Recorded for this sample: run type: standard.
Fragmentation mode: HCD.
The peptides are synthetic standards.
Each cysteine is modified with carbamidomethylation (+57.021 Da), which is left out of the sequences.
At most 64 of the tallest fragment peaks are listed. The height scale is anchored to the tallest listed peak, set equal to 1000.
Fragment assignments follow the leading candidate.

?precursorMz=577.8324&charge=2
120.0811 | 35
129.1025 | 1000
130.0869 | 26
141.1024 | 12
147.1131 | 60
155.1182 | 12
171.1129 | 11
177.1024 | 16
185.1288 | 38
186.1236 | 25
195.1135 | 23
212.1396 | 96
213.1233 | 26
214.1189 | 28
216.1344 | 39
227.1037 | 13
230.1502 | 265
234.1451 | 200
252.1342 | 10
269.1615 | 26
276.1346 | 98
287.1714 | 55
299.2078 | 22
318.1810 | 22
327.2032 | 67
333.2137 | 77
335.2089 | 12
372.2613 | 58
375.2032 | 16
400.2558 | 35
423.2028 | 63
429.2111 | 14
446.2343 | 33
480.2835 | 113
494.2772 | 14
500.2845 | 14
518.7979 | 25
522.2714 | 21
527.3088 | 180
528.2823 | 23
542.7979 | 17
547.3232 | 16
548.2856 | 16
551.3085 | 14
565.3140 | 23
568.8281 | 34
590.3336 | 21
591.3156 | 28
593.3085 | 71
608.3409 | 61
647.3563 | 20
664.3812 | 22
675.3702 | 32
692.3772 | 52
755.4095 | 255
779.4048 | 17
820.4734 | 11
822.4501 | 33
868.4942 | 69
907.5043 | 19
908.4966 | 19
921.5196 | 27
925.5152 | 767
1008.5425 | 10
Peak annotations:
147.1131 → y1+
234.1451 → y2+
333.2137 → y3+
480.2835 → y4+
608.3409 → y5+
755.4095 → y6+
868.4942 → y7+
925.5152 → y8+
527.3088 → y9++
230.1502 → b2+
287.1714 → b3+
400.2558 → b4+
547.3232 → b5+
822.4501 → b7+
921.5196 → b8+
129.1025 → y1-H2O+
130.0869 → y1-NH3+
216.1344 → y2-H2O+
590.3336 → y5-H2O+
591.3156 → y5-NH3+
907.5043 → y8-H2O+
908.4966 → y8-NH3+
518.7979 → y9-NH3++
212.1396 → b2-H2O+
213.1233 → b2-NH3+
269.1615 → b3-H2O+
372.2613 → a4+
568.8281 → p-H2O++
171.1129 → int(GI)
186.1236 → int(KG)
276.1346 → int(FQ)
299.2078 → int(KGI)
318.1810 → int(GIF)
375.2032 → int(QFV)
423.2028 → int(FQF)
522.2714 → int(FQFV)
120.0811 → immonium F
Rank 1: TKGIFQFVSK [99%]
Modifications: none; Calculated mass: 1153.6495 Da; Intensity explained: 86%; Bond coverage: 9 of 9; Order not fixed by the main ion series: none